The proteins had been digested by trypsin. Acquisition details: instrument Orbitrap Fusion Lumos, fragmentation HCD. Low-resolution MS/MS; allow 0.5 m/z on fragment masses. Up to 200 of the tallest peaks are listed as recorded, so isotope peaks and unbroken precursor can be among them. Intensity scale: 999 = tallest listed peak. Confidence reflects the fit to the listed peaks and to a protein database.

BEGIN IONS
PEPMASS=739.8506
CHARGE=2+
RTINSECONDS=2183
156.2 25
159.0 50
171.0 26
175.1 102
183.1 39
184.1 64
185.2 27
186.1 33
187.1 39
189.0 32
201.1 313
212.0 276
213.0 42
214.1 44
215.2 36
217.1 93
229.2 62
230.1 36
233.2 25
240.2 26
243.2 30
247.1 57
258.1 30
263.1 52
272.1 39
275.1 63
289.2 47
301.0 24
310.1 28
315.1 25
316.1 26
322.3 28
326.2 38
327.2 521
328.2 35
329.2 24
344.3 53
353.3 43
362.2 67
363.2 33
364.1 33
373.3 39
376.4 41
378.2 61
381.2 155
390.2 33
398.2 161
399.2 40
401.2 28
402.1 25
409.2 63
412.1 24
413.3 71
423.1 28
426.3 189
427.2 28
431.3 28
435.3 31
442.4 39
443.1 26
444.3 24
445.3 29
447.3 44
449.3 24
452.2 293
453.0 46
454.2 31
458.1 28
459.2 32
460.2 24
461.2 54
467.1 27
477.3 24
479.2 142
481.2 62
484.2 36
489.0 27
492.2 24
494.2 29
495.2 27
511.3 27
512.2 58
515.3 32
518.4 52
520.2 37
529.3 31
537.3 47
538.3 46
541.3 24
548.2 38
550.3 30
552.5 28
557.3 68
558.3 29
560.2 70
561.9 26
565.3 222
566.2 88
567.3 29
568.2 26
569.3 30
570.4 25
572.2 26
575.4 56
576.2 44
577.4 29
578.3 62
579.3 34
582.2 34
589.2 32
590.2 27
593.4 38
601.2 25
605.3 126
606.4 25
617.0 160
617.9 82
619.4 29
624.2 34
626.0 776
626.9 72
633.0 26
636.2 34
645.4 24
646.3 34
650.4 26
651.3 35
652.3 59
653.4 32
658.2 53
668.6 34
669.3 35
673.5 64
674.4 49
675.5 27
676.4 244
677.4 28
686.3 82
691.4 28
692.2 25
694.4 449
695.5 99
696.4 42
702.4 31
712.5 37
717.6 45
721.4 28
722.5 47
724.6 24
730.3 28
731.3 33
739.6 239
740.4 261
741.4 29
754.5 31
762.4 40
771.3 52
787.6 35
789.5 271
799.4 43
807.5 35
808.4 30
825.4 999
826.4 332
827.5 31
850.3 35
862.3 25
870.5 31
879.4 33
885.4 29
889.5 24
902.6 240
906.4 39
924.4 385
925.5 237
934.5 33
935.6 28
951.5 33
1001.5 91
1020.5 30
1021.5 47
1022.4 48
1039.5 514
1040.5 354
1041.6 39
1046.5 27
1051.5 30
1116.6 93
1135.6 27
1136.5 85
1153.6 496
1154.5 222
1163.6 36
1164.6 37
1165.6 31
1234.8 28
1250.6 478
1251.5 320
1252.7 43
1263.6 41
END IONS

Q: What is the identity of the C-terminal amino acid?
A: Arginine (R).

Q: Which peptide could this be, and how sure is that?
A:
- DLPNDVMEIYNR: confident, 99%

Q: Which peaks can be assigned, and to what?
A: 175.1 y1, 201.1 a2, 229.2 b2, 289.2 y2, 326.2 b3, 452.2 y3, 453.0 y3 iso1, 537.3 b5-H2O, 565.3 y4, 566.2 y4 iso1, 617.0 y10-H2O^2, 626.0 y10^2, 676.4 y5-H2O, 694.4 y5, 695.5 y5 iso1, 825.4 y6, 826.4 y6 iso1, 924.4 y7, 925.5 y7 iso1, 1021.5 y8-H2O, 1039.5 y8, 1040.5 y8 iso1, 1136.5 y9-NH3, 1153.6 y9, 1154.5 y9 iso1, 1250.6 y10, 1251.5 y10 iso1

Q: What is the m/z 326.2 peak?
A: m/z 326.2 corresponds to b3, i.e. the first 3 residues (DLP), charge 1+.